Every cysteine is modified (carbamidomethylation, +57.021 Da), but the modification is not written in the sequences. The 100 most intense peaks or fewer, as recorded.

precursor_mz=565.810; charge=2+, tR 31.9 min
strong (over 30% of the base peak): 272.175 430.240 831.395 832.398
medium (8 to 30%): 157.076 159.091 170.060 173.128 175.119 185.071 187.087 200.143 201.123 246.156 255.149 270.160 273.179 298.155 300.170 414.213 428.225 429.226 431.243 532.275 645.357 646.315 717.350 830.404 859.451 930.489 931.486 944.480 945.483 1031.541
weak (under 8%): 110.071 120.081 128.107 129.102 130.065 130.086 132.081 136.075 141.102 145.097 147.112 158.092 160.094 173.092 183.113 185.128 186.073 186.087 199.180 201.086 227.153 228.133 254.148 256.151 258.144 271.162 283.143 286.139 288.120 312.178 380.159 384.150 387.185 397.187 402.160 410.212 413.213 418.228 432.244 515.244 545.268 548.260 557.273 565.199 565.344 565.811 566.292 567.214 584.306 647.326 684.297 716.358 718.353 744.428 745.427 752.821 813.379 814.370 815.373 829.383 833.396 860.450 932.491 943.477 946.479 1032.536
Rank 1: VTADVINAAEK, 90%
Bond coverage: 8 of 10
Identified fragments: y1-H2O (129.102) | y1-NH3 (130.086) | y1 (147.112) | a2 (173.128) | b2-H2O (183.113) | b2 (201.123) | b3-H2O (254.148) | y2-H2O (258.144) | b4 (387.185) | y4 (418.228) | y5-NH3 (515.244) | y5 (532.275) | y6 (645.357) | y7 (744.428) | y7 iso1 (745.427) | y8 (859.451) | y8 iso1 (860.450) | y9 (930.489) | y9 iso1 (931.486) | y9 iso2 (932.491) | y10 (1031.541) | y10 iso1 (1032.536)
Likely also present: WINATDPSAR, 2+, precursor 565.78. Ions: y1 (175.119) | y2 (246.156) | b2 (300.170) | b3 (414.213) | y4 (430.240) | y5 (545.268) | y6 (646.315) | y7 (717.350) | y8 (831.395) | y9 (944.480)

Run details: The origin of the sample is Homo sapiens. The digestion used trypsin. Spectra were acquired by HCD fragmentation.